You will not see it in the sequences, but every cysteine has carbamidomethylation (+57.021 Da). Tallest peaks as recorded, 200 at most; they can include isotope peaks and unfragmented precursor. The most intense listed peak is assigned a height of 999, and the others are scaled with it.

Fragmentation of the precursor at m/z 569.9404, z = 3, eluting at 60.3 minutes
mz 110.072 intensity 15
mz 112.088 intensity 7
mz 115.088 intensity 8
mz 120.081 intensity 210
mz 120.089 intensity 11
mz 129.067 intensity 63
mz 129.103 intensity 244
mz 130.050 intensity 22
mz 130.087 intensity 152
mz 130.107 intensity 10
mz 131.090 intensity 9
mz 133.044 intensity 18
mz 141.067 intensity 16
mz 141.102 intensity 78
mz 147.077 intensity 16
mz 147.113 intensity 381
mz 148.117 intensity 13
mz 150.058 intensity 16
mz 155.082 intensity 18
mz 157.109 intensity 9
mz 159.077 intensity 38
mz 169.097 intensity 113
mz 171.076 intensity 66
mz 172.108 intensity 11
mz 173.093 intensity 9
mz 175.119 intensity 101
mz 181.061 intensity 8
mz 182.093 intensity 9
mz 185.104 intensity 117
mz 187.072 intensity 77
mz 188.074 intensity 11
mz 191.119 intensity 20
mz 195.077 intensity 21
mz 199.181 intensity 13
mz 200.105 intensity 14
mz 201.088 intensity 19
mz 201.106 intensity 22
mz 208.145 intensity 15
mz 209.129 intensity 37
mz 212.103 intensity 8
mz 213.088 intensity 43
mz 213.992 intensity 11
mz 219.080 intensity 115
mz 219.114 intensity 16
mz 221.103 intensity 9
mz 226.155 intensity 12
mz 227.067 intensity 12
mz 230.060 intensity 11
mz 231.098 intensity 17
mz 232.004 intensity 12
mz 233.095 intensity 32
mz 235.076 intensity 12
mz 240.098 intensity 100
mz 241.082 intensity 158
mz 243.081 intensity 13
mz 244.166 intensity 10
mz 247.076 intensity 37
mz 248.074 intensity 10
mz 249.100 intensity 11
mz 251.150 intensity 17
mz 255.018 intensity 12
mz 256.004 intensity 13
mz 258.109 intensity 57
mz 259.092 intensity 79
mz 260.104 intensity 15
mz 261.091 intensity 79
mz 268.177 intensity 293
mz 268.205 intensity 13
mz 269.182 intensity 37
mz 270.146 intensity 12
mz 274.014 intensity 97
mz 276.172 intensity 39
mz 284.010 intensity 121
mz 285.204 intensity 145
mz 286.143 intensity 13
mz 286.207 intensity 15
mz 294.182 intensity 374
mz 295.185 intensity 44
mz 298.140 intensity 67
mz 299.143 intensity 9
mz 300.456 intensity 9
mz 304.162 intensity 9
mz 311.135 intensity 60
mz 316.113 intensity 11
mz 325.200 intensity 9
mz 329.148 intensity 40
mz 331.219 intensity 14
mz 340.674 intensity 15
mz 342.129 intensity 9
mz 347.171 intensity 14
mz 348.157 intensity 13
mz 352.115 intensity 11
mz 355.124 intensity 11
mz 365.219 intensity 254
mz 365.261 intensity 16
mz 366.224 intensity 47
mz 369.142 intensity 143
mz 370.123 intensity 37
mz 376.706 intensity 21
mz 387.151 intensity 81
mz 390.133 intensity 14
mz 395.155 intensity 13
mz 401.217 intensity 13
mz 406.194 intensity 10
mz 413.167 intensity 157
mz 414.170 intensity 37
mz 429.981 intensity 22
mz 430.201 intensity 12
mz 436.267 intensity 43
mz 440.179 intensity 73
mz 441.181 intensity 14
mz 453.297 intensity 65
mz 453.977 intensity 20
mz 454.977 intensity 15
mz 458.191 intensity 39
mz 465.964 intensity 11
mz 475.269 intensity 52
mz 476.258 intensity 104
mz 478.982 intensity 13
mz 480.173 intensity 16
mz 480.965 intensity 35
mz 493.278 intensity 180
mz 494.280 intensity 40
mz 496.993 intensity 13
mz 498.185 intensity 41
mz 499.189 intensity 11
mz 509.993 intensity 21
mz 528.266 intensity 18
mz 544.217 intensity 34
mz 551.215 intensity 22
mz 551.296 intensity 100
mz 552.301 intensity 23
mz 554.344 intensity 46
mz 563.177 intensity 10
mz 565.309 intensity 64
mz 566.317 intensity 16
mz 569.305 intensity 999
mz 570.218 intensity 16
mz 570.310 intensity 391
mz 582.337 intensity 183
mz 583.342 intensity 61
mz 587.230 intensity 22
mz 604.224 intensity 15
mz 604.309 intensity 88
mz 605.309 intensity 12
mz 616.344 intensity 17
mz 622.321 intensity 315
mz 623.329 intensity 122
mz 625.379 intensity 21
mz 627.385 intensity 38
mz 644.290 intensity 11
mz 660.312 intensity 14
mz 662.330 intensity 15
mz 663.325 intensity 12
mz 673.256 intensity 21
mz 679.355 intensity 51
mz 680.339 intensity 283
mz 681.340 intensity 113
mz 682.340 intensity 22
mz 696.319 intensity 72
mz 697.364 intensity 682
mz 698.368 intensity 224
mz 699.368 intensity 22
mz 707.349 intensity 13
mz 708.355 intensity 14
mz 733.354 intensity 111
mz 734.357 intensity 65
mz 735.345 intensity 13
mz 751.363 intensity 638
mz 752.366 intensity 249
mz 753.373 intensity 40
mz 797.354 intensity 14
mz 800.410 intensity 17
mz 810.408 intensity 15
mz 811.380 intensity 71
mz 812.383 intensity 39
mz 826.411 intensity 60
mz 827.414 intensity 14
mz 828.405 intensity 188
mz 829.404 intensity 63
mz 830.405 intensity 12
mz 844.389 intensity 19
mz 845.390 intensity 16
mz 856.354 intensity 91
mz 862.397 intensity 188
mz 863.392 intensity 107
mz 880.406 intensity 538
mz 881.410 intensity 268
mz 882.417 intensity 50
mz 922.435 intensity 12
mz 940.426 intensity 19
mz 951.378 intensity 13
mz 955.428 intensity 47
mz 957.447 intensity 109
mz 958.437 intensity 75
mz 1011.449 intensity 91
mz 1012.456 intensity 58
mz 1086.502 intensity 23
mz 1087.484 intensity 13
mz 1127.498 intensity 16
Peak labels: 112.09 imm(R-17), 120.08 imm(F), 129.10 y1-18, 130.09 y1-17, 130.11 y1-18 iso1, 131.09 y1-17 iso1, 141.10 PA-28 internal, 147.11 y1, 148.12 y1 iso1, 169.10 PA internal, 172.11 QA-28 internal, 173.09 AE-28 internal, 191.12 AF-28 internal, 200.11 QA internal, 201.09 AE internal, 219.08 DM-28 internal, 219.11 AF internal, 231.10 EE-28 internal, 233.10 ME-28 internal, 240.10 EQ-18 internal, 241.08 EE-18 internal, 243.08 ME-18 internal, 247.08 DM internal, 258.11 EQ internal, 259.09 EE internal, 261.09 ME internal, 268.18 b2-17, 269.18 b2-17 iso1, 276.17 y2-18, 285.20 b2, 286.21 b2 iso1, 294.18 y2, 295.19 y2 iso1, 298.14 PAE internal, 299.14 PAE internal iso1, 311.14 EQA-18 internal, 316.11 AED internal, 325.20 RPA internal, 329.15 EQA internal, 340.67 b6-17^2+, 347.17 QAF internal, 365.22 y3, 366.22 y3 iso1, 369.14 EEQ-18 internal, 387.15 EEQ internal, 390.13 MEE internal, 406.19 b7-17^2+, 413.17 PAED internal, 414.17 PAED internal iso1, 436.27 b4-17, 453.30 b4, 458.19 EEQA internal, 475.27 y4-18, 493.28 y4, 494.28 y4 iso1, 554.34 a5, 565.31 b5-17, 566.32 b5-17 iso1, 582.34 b5, 583.34 b5 iso1, 604.31 y5-18, 605.31 y5-18 iso1, 622.32 y5, 623.33 y5 iso1, 673.26 PAEDME internal, 679.36 b6-18, 680.34 b6-17, 681.34 b6-17 iso1, 682.34 b6-17 iso2, 697.36 b6, 698.37 b6 iso1, 699.37 b6 iso2, 733.35 y6-18, 734.36 y6-18 iso1, 751.36 y6, 752.37 y6 iso1, 753.37 y6 iso2, 800.41 a7, 811.38 b7-17, 812.38 b7-17 iso1, 828.41 b7, 829.40 b7 iso1, 830.41 b7 iso2, 862.40 y7-18, 880.41 y7, 881.41 y7 iso1, 882.42 y7 iso2, 940.43 b8-17, 957.45 b8, 1011.45 y8, 1012.46 y8 iso1
ID: KRPAEDMEEEQAFK
Conf.: almost certain, 99%
Mods: none; Monoisotopic mass: 1706.7934 Da; Protein match: Heterogeneous nuclear ribonucleoprotein K (HNRNPK, P61978); Protein positions: 21-34; Taxon: Homo sapiens; Neutral mass: 1706.799 Da; Residues whose order the peaks leave open: K1-R2, P3-A4

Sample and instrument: The biological material was derived from Homo sapiens. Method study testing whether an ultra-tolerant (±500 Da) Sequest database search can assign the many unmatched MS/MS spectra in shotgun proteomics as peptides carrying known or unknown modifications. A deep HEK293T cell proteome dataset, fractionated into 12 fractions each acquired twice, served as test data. Recorded for this sample: strain: HEK293T; material: cells; method: Q Exactive, data-dependent MS/MS. Fragmented by HCD.